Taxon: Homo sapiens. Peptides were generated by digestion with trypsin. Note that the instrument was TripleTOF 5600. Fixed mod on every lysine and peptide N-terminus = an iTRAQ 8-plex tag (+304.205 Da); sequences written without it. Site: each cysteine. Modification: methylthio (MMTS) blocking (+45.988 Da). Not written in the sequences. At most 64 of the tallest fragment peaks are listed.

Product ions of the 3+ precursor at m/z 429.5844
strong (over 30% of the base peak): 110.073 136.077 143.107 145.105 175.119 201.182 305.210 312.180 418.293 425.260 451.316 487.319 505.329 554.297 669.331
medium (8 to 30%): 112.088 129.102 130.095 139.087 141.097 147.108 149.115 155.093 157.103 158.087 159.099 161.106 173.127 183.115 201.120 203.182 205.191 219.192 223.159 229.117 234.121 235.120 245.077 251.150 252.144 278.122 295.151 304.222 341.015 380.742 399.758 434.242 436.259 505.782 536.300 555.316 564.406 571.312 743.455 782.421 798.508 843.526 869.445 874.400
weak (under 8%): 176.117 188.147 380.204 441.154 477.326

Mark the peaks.
y1 at 175.119; y2 at 312.180; y3 at 425.260; y4 at 554.297; y5 at 669.331; y6 at 782.421; y7 at 869.445; b1 at 418.293; b2 at 505.329; y2-NH3 at 295.151; y4-H2O at 536.300; b2-H2O at 487.319; a2 at 477.326; int. LD at 229.117; int. DE at 245.077; int. LH at 251.150; H immonium at 110.073; R-NH3 immonium at 112.088; cleaved tag at 305.210

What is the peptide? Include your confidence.
LSLDELHR, very strong, 99%

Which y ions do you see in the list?
y1, y2, y3, y4, y5, y6 and y7.

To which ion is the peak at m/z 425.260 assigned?
Peak m/z 425.260 -> y3: the last 3 residues (LHR), charge 1+.

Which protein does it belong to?
Sodium/potassium-transporting ATPase subunit alpha-1 (ATP1A1, P05023), residues 46 to 53.